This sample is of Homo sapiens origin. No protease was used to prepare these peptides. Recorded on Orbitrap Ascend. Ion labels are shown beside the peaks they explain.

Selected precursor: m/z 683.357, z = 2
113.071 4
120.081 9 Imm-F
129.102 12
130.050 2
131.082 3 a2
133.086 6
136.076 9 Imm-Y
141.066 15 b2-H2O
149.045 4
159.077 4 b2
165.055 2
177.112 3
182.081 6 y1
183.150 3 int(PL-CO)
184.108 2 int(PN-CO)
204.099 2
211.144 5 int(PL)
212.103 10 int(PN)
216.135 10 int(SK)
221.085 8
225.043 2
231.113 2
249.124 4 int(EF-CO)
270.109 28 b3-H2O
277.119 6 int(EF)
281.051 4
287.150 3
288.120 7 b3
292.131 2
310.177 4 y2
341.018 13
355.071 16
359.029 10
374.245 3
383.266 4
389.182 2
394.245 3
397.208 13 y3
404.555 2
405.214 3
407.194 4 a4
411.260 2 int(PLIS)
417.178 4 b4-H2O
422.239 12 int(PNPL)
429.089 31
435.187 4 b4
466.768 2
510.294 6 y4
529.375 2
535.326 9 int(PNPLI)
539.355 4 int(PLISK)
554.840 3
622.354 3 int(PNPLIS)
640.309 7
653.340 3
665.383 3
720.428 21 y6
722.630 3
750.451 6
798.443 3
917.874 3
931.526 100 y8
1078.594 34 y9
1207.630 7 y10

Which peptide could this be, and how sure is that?
GTEFPNPLISKY, very high

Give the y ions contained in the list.
y1, y2, y3, y4, y6, y8, y9 and y10.

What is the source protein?
GON-4-like protein (GON4L, Q3T8J9), residues 843 to 854.

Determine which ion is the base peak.
The signal at m/z 931.526 corresponds to y8, namely the last 8 residues (PNPLISKY), charge 1+.